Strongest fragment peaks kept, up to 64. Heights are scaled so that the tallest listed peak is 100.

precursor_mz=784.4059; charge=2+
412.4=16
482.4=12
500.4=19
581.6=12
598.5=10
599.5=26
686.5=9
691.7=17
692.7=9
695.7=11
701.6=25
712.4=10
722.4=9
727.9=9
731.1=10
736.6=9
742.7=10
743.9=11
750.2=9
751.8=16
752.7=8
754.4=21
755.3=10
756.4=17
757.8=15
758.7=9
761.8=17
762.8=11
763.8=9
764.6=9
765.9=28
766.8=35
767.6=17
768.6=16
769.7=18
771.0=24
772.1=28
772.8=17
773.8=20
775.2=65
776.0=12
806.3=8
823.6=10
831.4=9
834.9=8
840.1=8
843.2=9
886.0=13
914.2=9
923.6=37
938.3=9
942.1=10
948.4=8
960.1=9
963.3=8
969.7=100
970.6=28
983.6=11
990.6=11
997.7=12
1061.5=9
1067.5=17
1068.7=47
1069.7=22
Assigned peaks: 969.7 [y9], 1068.7 [y10 +V], 500.4 [b5], 482.4 [b5-H2O], 581.6 [b6-H2O or y5-H2O], 599.5 [y5 or b6], 775.2 [parent-H2O++], 970.6 [y9 isotope], 1069.7 [y10 isotope]
Suggested sequence: VVDSVVPTGDYAFAK (0.90)
Modifications: none | Intensity explained: 31% | Cleavages seen: 2 of 14 | Precursor neutral mass: 1566.797 Da | Order taken from the database: V1-V5, P7-K15

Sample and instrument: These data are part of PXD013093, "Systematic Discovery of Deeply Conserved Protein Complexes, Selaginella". The biological source of the sample is Selaginella moellendorffii. Sample conditions: run type: fraction series; material: green tissue; extract: native protein extract, size exclusion chromatography; fraction: SEC fraction 04. Proteolysis: trypsin. The experiment used Orbitrap Fusion Lumos as its mass spectrometer. Fragment masses are of low resolution, good to about 0.5 m/z.